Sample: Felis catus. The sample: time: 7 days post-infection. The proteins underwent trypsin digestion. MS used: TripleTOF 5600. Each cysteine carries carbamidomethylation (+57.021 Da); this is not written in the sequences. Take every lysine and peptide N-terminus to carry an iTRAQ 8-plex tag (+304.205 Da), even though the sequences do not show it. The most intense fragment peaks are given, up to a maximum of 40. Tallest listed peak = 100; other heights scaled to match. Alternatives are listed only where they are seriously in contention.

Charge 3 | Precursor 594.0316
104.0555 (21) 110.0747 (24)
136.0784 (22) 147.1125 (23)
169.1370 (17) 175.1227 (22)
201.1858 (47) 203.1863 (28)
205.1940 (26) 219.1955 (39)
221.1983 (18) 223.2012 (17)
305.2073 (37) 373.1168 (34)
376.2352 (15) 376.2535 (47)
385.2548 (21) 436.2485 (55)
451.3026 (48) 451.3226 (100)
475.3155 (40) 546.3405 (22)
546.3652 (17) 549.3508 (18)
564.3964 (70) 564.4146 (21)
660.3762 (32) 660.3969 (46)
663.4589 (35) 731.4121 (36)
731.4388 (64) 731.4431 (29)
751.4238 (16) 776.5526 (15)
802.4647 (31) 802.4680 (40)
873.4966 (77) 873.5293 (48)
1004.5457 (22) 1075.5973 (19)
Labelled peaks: 451.3226 y1 +K, 564.3964 y2 +L, 663.4589 y3 +V, 776.5526 y4 +L, 376.2535 b1 +A, 475.3155 b2 +V, 546.3652 b3 +A, 660.3969 b4 +N, 731.4388 b5 +A, 802.4680 b6 +A, 873.4966 b7 +A, 1004.5457 b8 +M, 104.0555 immonium M
Call: AVANAAAMLVLK
Probability correct: 99%
Molecular formula: C66[13C]14H142N20[15N]2O20S; Mass error: -9.7 ppm; Matched intensity: 44%; Bond coverage: 11 of 11; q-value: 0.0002; Protein: Talin 2 (TLN2, A0ABI7ZL41); Position in protein: 677-688; Neutral mass: 1779.073 Da